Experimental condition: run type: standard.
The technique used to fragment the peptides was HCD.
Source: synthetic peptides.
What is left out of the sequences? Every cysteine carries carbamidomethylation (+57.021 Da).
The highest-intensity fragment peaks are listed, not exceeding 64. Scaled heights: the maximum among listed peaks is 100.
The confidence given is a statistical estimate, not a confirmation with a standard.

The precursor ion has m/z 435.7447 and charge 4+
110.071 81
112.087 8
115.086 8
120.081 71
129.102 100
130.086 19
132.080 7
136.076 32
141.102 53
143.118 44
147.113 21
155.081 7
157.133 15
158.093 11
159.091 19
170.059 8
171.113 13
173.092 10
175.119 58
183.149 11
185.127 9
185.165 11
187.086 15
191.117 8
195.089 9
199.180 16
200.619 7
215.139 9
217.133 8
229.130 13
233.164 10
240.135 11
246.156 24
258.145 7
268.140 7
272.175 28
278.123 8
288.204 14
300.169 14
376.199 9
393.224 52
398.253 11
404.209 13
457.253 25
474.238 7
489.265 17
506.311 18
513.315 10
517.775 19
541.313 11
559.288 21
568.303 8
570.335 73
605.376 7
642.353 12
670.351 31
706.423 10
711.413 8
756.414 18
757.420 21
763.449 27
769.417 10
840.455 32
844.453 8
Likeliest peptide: AVSRSPLEHGTVLFAR
P(correct): 99%
Formula: C77H126N24O22 | Precursor mass error: +1.1 ppm | Intensity explained: 44% | Bond coverage: 11 of 15
Peaks accounted for:
110.071 81 Imm-H
112.087 8 Imm-R-NH3
115.086 8 ?
120.081 71 Imm-F
129.102 100 ?
130.086 19 ?
132.080 7 ?
136.076 32 ?
141.102 53 ?
143.118 44 a2
147.113 21 ?
155.081 7 ?
157.133 15 ?
158.093 11 y1-NH3
159.091 19 ?
170.059 8 ?
171.113 13 b2
173.092 10 ?
175.119 58 y1
183.149 11 ?
185.127 9 ?
185.165 11 ?
187.086 15 ?
191.117 8 ?
195.089 9 internal-HG
199.180 16 ?
200.619 7 ?
215.139 9 ?
217.133 8 ?
229.130 13 y2-NH3
233.164 10 ?
240.135 11 b3-H2O
246.156 24 y2
258.145 7 b3
268.140 7 ?
272.175 28 ?
278.123 8 ?
288.204 14 ?
300.169 14 ?
376.199 9 y3-NH3
393.224 52 y3
398.253 11 ?
404.209 13 ?
457.253 25 ?
474.238 7 ?
489.265 17 b9^2
506.311 18 y4
513.315 10 ?
517.775 19 b10^2
541.313 11 ?
559.288 21 b11-H2O^2
568.303 8 b11^2
570.335 73 ?
605.376 7 y5
642.353 12 ?
670.351 31 ?
706.423 10 y6
711.413 8 b7
756.414 18 ?
757.420 21 ?
763.449 27 y7
769.417 10 ?
840.455 32 b8
844.453 8 ?